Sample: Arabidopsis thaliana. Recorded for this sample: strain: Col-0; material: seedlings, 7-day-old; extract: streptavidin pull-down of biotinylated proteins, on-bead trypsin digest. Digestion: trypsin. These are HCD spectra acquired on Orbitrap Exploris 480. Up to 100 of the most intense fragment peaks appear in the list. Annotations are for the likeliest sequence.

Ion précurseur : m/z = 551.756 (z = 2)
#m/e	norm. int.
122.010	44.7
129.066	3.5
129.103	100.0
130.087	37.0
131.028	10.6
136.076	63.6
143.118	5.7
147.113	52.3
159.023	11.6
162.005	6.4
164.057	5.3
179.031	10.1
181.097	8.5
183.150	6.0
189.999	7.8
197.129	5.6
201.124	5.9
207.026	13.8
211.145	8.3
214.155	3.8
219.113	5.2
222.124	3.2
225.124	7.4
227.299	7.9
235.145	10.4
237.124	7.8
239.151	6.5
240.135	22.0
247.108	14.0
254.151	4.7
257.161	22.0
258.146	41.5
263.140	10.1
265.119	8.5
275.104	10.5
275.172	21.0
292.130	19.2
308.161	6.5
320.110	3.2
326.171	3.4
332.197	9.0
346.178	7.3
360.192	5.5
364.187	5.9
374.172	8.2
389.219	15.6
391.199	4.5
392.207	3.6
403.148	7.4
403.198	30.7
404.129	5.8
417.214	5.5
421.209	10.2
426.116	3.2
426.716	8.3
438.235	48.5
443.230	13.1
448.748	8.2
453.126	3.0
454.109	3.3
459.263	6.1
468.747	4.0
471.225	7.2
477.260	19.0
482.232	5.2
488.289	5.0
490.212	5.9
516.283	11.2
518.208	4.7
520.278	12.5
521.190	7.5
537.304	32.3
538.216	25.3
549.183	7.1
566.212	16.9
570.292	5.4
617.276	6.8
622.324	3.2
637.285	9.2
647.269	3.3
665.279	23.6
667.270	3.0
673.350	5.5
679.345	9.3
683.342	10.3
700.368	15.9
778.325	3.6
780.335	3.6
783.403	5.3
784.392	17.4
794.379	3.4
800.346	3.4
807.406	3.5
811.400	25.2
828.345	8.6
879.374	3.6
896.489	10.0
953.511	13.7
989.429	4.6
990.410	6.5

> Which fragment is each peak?
m/z 147.113: y1
m/z 275.172: y2
m/z 438.235: y3
m/z 537.304: y4
m/z 700.368: y5
m/z 783.403: y6
m/z 392.207: y6²⁺
m/z 896.489: y7
m/z 448.748: y7²⁺
m/z 953.511: y8
m/z 477.260: y8²⁺
m/z 207.026: b2
m/z 320.110: b3
m/z 403.148: b4
m/z 566.212: b5
m/z 665.279: b6
m/z 828.345: b7
m/z 129.103: y1-H2O
m/z 130.087: y1-NH3
m/z 257.161: y2-H2O
m/z 258.146: y2-NH3
m/z 421.209: y3-NH3
m/z 520.278: y4-NH3
m/z 683.342: y5-NH3
m/z 468.747: y8-NH3²⁺
m/z 647.269: b6-H2O
m/z 122.010: a1
m/z 179.031: a2
m/z 538.216: a5
m/z 637.285: a6
m/z 800.346: a7
m/z 197.129: internal LT[Dehydrated]
m/z 219.113: internal T[Dehydrated]Y-CO
m/z 235.145: internal YV-CO
m/z 247.108: internal T[Dehydrated]Y
m/z 254.151: internal GLT[Dehydrated]
m/z 263.140: internal YV
m/z 292.130: internal YQ
m/z 346.178: internal T[Dehydrated]YV
m/z 360.192: internal LT[Dehydrated]Y
m/z 391.199: internal VYQ
m/z 417.214: internal GLT[Dehydrated]Y
m/z 459.263: internal LT[Dehydrated]YV
m/z 136.076: Imm-Y

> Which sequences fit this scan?
C[Methylthio]GLT[Dehydrated]YVYQK, probability 0.90

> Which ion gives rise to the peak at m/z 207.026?
mz=207.026; ion=b2; description=the first 2 residues (CG), charge 1+

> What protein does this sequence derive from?
Ubiquitin-ribosomal protein eS31y fusion protein (RPS27AB, P59232), residues 144 to 152 (not unique: other genes encoding it, 1).

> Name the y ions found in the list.
y1, y2, y3, y4, y5, y6, y7 and y8.